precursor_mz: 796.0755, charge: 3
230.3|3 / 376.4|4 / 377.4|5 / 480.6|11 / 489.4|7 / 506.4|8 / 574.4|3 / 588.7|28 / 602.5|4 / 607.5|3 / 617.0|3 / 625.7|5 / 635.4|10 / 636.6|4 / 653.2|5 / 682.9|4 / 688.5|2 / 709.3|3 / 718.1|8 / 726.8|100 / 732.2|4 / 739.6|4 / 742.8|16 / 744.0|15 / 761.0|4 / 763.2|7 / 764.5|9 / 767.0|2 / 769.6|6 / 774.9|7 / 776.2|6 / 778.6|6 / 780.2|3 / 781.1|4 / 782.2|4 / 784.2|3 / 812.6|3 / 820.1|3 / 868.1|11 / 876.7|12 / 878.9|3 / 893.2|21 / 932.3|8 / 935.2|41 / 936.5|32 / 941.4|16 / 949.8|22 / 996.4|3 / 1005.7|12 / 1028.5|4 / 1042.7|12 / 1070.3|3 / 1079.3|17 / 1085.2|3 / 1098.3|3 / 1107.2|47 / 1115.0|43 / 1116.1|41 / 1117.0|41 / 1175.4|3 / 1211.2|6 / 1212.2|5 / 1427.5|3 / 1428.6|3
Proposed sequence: [TMT6plex]-FEEQGDFESEK[TMT6plex]LWQR, probability 0.99
Mods: a TMT 6/10/11-plex tag on the N-terminus and a TMT 6/10/11-plex tag on K11
Theoretical neutral mass: 2385.2007 Da
Precursor error: +1.7 ppm
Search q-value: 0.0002
Neutral mass: 2385.205 Da
Order not fixed by the main ion series: F7-E8, S9-E10, Q14-R15
Assigned peaks:
  726.8 y9++
  935.2 b6
  588.7 y7++
  949.8 b12++
  893.2 b11++
  1042.7 b13++
  1005.7 y14++
  876.7 y12++
  480.6 y5++
  635.4 b3
  506.4 b2
  763.2 b4
  489.4 y3
  377.4 b1
  636.6 b3 M+1
  602.5 y4
  1427.5 b10
  1428.6 b10 M+1
  784.2 y10++
  812.6 y11++

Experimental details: Sample: Homo sapiens. Sample conditions: run type: fraction series; material: hiPSC-derived pancreatic endocrine cells and adult pancreatic islets (mixed in TMT pool); extract: basic pH reversed-phase peptide fraction. The protease used was trypsin. MS2 spectra: CID, acquired on Orbitrap Fusion. The fragment scans are low resolution (about ±0.5 m/z).